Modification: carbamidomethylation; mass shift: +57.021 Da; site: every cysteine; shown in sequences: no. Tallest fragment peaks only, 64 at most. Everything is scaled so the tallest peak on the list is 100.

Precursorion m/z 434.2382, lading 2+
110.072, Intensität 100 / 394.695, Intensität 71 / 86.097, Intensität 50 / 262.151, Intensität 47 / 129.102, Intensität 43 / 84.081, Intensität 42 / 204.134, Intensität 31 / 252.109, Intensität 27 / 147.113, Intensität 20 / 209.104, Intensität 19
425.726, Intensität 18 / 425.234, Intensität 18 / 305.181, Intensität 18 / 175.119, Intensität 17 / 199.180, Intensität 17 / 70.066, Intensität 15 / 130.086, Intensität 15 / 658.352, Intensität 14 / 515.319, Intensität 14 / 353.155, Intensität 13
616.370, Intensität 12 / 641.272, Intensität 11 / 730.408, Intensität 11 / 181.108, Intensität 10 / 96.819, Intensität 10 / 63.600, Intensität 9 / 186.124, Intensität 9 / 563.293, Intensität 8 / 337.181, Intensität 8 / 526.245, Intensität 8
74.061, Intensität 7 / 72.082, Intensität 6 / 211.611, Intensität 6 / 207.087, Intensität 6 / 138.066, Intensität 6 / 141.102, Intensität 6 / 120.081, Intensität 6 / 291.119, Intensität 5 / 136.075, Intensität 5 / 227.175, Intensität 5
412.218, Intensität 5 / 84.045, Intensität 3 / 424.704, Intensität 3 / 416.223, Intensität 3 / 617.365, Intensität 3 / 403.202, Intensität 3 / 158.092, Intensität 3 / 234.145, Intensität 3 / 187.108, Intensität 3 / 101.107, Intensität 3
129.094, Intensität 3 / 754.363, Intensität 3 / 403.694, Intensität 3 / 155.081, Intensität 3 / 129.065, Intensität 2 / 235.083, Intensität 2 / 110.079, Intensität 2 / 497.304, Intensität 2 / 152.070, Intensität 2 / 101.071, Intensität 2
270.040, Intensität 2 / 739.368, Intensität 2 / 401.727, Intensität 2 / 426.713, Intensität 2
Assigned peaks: [(110.07, "imm(H)"), (86.10, "imm(L/I)"), (129.10, "y1-H2O+"), (84.08, "imm(K-NH3)"), (204.13, "y2+"), (252.11, "b2+"), (147.11, "y1+"), (425.73, "parent-NH3++"), (425.23, "parent-H2O++"), (305.18, "y3+"), (70.07, "imm(P)"), (130.09, "y1-NH3+"), (515.32, "y5+"), (353.16, "b3+"), (616.37, "y6+"), (730.41, "y7+"), (186.12, "y2-H2O+"), (563.29, "b5+"), (74.06, "imm(T)"), (187.11, "y2-NH3+"), (101.11, "imm(K)"), (235.08, "b2-NH3+"), (497.30, "y5-H2O+")]
Interpretation: HNTPLTGK, firm
Chemical formula: C37H62N12O12
Precursor error: +1.0 ppm
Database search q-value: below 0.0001
Stretches of unproven order: P4-L5

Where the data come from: Conditions of this sample: organism: Synechococcus; treatment: uninfected. enzyme=trypsin. How were the spectra acquired? On Q Exactive, using HCD.